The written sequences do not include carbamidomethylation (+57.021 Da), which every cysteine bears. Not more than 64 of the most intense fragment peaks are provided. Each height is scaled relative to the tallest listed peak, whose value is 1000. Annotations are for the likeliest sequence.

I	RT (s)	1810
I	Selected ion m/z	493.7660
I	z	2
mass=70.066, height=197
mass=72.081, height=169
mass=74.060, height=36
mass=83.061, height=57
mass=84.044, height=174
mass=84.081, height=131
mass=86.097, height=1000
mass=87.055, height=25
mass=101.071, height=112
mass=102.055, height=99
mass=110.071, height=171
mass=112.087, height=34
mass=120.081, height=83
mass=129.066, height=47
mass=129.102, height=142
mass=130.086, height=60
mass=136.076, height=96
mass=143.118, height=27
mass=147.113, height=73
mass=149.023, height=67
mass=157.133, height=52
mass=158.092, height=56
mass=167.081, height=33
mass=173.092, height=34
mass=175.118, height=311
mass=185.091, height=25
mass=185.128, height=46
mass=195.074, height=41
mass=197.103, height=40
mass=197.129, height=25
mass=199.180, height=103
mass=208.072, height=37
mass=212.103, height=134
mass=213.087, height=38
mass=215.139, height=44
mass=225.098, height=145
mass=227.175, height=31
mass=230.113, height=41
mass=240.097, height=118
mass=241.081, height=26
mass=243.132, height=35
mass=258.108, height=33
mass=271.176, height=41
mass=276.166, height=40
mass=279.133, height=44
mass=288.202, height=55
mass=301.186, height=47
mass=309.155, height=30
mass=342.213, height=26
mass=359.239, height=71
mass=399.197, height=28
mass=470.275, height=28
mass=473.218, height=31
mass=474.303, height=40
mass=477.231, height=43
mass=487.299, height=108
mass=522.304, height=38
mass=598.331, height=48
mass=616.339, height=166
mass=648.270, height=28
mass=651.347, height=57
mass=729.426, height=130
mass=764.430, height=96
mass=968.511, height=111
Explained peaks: 175.12 y1 +R; 288.20 y2 +I; 359.24 y3 +A; 487.30 y4 +Q; 616.34 y5 +E; 729.43 y6 +I; 258.11 b2 +QE; 158.09 y1-NH3; 271.18 y2-NH3; 342.21 y3-NH3; 470.28 y4-NH3; 598.33 y5-H2O; 240.10 b2-H2O; 241.08 b2-NH3; 101.07 a1; 230.11 a2; 157.13 int AI-CO; 185.13 int AI; 215.14 int EI-CO; 243.13 int EI; 84.04 E-H2O immonium; 86.10 L/I immonium; 102.06 E immonium; 112.09 R-NH3 immonium
Candidate: QEIEQAIR (confidence 0.99)
PTMs: none
Matched intensity: 51%
Bond coverage: 6 of 7
Measured neutral mass: 985.517 Da

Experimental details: The material is from Schistosoma mansoni. The sample: material: male head; time: adult, 45 days after mouse infection; sex: male. Proteins were cut into peptides with trypsin.